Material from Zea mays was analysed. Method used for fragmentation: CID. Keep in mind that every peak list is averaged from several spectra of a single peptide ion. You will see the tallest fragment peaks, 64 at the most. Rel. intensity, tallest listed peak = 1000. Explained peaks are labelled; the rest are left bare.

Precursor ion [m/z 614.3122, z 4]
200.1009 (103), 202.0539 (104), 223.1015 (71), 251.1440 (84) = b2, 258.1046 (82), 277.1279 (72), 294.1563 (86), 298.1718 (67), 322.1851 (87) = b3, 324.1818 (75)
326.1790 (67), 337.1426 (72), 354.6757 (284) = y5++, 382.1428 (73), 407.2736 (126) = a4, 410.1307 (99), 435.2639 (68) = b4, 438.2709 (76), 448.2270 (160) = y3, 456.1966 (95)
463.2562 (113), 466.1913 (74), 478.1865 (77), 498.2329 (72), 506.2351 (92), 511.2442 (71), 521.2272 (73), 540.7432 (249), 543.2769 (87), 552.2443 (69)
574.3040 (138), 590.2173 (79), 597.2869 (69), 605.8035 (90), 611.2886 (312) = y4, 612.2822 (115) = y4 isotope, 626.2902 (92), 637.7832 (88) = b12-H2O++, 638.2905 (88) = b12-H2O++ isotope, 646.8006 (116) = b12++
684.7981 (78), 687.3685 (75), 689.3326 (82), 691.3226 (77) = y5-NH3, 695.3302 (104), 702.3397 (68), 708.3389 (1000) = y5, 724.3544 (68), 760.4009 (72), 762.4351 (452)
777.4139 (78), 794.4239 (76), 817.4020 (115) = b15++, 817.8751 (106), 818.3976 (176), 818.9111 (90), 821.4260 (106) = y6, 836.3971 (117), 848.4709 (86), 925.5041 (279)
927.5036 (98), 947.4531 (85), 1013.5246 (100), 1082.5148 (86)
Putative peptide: LHAIVDTC(cam)HSGTILDLPYLC(cam)R, 90%
Theoretical neutral mass: 2453.2195 Da; Residues whose order the peaks leave open: L1-H2, V5-T12, I13-D15, L19-R21